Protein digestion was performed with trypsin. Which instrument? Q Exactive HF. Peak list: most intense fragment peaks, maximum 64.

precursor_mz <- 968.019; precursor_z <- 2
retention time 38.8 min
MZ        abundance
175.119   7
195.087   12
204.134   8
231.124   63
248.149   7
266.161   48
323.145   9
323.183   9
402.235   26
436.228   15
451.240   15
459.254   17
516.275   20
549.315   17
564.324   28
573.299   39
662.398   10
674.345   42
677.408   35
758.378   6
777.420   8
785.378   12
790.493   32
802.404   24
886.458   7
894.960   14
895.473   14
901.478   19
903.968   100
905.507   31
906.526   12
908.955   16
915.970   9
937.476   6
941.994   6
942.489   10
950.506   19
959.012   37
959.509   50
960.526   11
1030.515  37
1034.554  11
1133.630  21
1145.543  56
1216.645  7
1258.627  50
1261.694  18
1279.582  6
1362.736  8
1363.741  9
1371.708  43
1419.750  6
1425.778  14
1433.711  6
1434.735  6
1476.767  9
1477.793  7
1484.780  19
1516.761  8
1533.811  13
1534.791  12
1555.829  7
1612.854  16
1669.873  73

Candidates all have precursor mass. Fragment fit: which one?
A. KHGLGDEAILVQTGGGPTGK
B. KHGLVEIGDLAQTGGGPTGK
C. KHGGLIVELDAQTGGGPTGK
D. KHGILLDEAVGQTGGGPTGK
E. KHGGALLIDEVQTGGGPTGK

E, sequence KHGGALLIDEVQTGGGPTGK.

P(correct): 0.99
Labelled peaks:
- 903.968: y19^2
- 1669.873: y18
- 1145.543: y12
- 1258.627: y13
- 959.509: parent-NH3^2
- 266.161: b2
- 1371.708: y14
- 674.345: y8
- 573.299: y7
- 1030.515: y11
- 959.012: parent-H2O^2
- 677.408: b7
- 790.493: b8
- 564.324: b6
- 402.235: y4
- 802.404: y9
- 1133.630: b11
- 516.275: y6
- 901.478: y10
- 1484.780: y15
- 1261.694: b12
- 459.254: y5
- 1612.854: y17
- 451.240: b5
- 894.960: b19^2
- 1533.811: b16
- 785.378: y9-NH3
- 195.087: internal HG
- 1034.554: b10
- 1476.767: b15
- 323.145: internal HGGA
- 1363.741: b13 M+1
- 323.183: b3
- 1516.761: b16-NH3
- 1362.736: b13
- 204.134: y2
- 886.458: b19-NH3^2
- 248.149: b2-H2O
- 1555.829: y16
- 1419.750: b14